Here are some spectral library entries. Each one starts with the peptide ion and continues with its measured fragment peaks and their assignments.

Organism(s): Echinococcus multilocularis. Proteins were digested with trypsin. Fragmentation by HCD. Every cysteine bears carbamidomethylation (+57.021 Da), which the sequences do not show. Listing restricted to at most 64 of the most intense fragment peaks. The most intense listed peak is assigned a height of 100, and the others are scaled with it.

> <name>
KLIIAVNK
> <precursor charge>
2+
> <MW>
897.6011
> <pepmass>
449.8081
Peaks
69.071  3
70.066  20
72.082  14 (imm V)
74.061  6
84.045  7
84.081  81 (imm K-NH3)
86.097  81 (imm L/I)
87.056  5 (imm N)
88.040  3
101.108  7 (a_1)
102.055  6
104.053  4
110.072  17
112.087  3
116.071  4
120.081  8
129.102  100 (y_1-H2O)
130.066  2
130.087  11 (y_1-NH3)
131.118  8
136.076  10
141.102  4
147.113  15 (y_1)
157.133  2
159.076  3
159.092  5
169.097  2
171.113  2
173.128  4
175.120  12
183.111  3
185.128  4
185.165  2
197.165  13
199.181  7
201.124  6
202.082  2
224.176  4 (b_2-H2O)
225.159  6 (b_2-NH3)
226.119  12
227.175  9
242.186  5 (b_2)
243.145  2 (y_2-H2O)
244.129  8 (y_2-NH3)
261.156  21 (y_2)
262.136  3
272.172  9
284.196  2 (internal IAV)
298.212  10 (internal IIA)
302.658  2
337.261  3 (b_3-H2O)
338.242  2 (b_3-NH3)
340.260  3 (internal LII)
355.270  4 (b_3)
360.224  7 (y_3)
397.281  3 (internal IIAV)
411.296  4 (internal LIIA)
431.261  10 (y_4)
441.293  3 (precursor-NH3++)
486.293  2
539.392  2 (b_5)
544.346  8 (y_5)
657.430  10 (y_6)
770.513  5 (y_7)
Confidence: 0.99

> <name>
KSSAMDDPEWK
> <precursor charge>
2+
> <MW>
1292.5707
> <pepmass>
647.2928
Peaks
101.107  7 (a_1)
102.056  3 (imm E)
104.053  5 (imm M)
110.072  9
127.087  3
129.102  100 (y_1-H2O)
130.087  18 (y_1-NH3)
131.081  6 (internal SA-CO)
136.075  4
147.113  24 (y_1)
159.077  8 (internal SA)
159.092  37 (imm W)
170.060  4
171.113  5
175.119  13
181.061  3
185.092  3
189.086  4
198.124  7 (b_2-H2O)
199.108  6 (b_2-NH3)
214.119  3
216.135  7 (b_2)
226.119  3
227.102  20 (internal PE)
230.113  3
244.166  4
251.150  4
288.171  8
298.154  3
302.622  3
302.664  8
314.171  3
316.163  9 (y_2-NH3)
333.192  66 (y_2)
333.237  4
362.101  5 (internal MDD)
413.180  9 (internal PEW)
429.247  3
431.192  3
444.223  3 (y_3-H2O)
462.232  3 (y_3)
505.242  5 (b_5)
520.169  4
541.274  3 (y_4-H2O)
549.317  3
559.288  72 (y_4)
607.201  4
617.331  4
620.267  8 (b_6)
638.292  4 (precursor-H2O++)
674.312  8 (y_5)
717.290  5 (b_7-H2O)
718.274  3 (b_7-NH3)
735.298  34 (b_7)
778.400  4
789.344  7 (y_6)
847.407  3
920.379  7 (y_7)
961.391  15 (b_9)
962.413  5
991.419  4 (y_8)
1078.442  11 (y_9)
1147.476  4 (b_10)
1165.482  15 (y_10)
Confidence: 0.99

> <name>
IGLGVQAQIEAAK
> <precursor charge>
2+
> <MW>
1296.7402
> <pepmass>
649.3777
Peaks
101.072  21 (imm Q)
102.055  11 (imm E)
104.053  11
110.072  31
115.087  12
120.081  75
129.102  92 (y_1-H2O)
130.086  22 (y_1-NH3)
136.076  47
143.118  34 (a_2)
147.113  29 (y_1)
171.113  56 (b_2)
173.128  100
175.119  43
183.149  24
185.165  16
187.145  10
191.118  11
200.103  13
201.123  31 (y_2-NH3)
207.112  12
211.144  27
213.087  16
215.139  17
218.150  15 (y_2)
221.128  15
225.160  15
226.118  11
228.135  34 (internal GLG)
249.159  13
284.197  11 (b_3)
289.187  23 (y_3)
299.207  24
302.631  15
311.135  11
316.150  10
327.203  26 (internal GLGV)
328.162  11 (internal QAQ)
341.218  10 (b_4)
371.240  14
400.229  16
412.292  13
418.229  27 (y_4)
531.315  18 (y_5)
592.322  19
609.814  32
638.387  11
641.370  10
642.368  14
659.376  14 (y_6)
710.355  11
730.411  42 (y_7)
794.376  15
795.383  20
841.448  27 (y_8-NH3)
858.468  47 (y_8)
893.448  13
957.544  11 (y_9)
971.554  16
981.441  18
1014.559  39 (y_10)
1085.575  13
1086.574  22
1096.472  22
Confidence: 0.99

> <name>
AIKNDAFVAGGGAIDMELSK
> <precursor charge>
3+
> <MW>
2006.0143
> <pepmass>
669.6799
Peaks
143.119  10
147.113  32 (y_1)
157.133  19 (a_2)
159.091  15
171.113  8
172.072  8 (internal GGG)
175.119  20
186.087  16 (internal AGG)
199.181  11
201.123  9
207.113  100
215.114  8
217.135  8
226.119  8
228.135  7 (internal VAG)
234.144  20 (y_2)
235.108  32
243.109  13 (internal AGGG)
288.203  19
292.129  14
301.115  11 (internal NDA)
302.664  12
314.147  9
324.144  9
347.230  15 (y_3)
376.117  10 (internal DME)
391.234  18
417.246  14
448.184  8 (internal NDAF)
465.164  8
476.271  10 (y_4)
489.199  9 (internal IDME)
530.331  12
559.248  8
566.211  8
576.281  27
607.311  24 (y_5)
613.327  11 (b_6)
665.301  12
671.422  24
675.342  14
700.439  29
701.433  11
714.363  10
722.336  35 (y_6)
736.315  14
743.377  8 (b_7-NH3)
746.379  8
760.397  38 (b_7)
761.411  15
807.351  8
815.456  8
835.423  26 (y_7)
859.468  8 (b_8)
872.481  22
906.460  10 (y_8)
959.514  26
963.482  8 (y_9)
1020.496  11 (y_10)
1046.547  14
1077.521  28 (y_11)
1103.568  45
1144.485  11
1148.562  19 (y_12)
Confidence: 0.99